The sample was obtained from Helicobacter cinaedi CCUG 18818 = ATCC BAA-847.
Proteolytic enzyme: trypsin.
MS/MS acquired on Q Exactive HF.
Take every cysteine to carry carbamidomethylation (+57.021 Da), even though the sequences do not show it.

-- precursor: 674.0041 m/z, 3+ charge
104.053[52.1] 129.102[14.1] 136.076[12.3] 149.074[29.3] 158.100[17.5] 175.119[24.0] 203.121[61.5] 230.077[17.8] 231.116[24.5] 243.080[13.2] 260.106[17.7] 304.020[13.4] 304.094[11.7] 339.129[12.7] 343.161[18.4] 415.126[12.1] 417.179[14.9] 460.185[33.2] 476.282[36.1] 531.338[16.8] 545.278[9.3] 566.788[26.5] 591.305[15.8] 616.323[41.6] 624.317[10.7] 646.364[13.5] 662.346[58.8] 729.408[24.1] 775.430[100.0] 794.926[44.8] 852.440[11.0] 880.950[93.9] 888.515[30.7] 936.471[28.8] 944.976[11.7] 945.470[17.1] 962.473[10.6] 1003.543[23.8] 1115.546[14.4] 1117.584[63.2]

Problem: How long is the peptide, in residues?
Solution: Length: 18 residues.

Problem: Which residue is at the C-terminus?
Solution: It is arginine (R).

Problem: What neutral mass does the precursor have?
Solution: Evaluating 3 × (m/z − 1.00728) gives 2018.990 Da.

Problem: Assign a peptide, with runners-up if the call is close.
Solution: MQGDMLIVGLNSDDSIRR
How sure: 99%

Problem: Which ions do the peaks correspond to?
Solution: 104.05 [Imm-M] | 175.12 [y_1] | 243.08 [b_2-NH3] | 260.11 [b_2] | 304.09 [internal-GDM] | 415.13 [b_4-NH3] | 417.18 [internal-GDML] | 531.34 [y_4] | 566.79 [y_10++] | 616.32 [y_11++] | 646.36 [y_5] | 729.41 [y_13++] | 794.93 [y_14++] | 852.44 [y_15++] | 880.95 [y_16++] | 936.47 [y_17-NH3++] | 944.98 [y_17++] | 945.47 [y_17++ iso1] | 962.47 [y_8] | 1115.55 [y_10-NH3]

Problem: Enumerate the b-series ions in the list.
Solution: b2.